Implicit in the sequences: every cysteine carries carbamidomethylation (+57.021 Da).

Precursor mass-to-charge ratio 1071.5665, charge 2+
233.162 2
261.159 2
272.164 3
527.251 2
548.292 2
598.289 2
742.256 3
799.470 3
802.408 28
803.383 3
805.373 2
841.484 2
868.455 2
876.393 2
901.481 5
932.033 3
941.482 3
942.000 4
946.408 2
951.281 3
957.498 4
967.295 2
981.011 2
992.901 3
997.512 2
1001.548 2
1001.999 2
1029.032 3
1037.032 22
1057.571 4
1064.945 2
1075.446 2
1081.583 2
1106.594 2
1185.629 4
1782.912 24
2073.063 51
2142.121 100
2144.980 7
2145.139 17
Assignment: LFVPNDLSAGAGVVPTVDQSR
Assignment confidence: 90%
Next best: none found
Mods: none
Calculated monoisotopic mass: 2141.1117 Da
Error: +3.2 ppm
Share of listed intensity explained: 55%
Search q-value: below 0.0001
Taxon: Caulobacter vibrioides
Observed mass: 2141.118 Da
Stretches of unproven order: L1-F2, P4-A9, G10-A11, G12-V13, P15-R21
Assigned peaks:
233.162,a2
261.159,b2
527.251,internal PNDLS
598.289,internal PNDLSA
802.408,y7
868.455,b8-H2O
901.481,y8
941.482,y19^2+
957.498,b9
997.512,b10-NH3
1057.571,y10
1185.629,y12
1782.912,y18
2142.121,parent

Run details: Sampled organism(s): Caulobacter vibrioides NA1000. Sample conditions: strain: NA1000; material: whole cells. Protease used: trypsin. What were the spectra measured on? timsTOF Pro.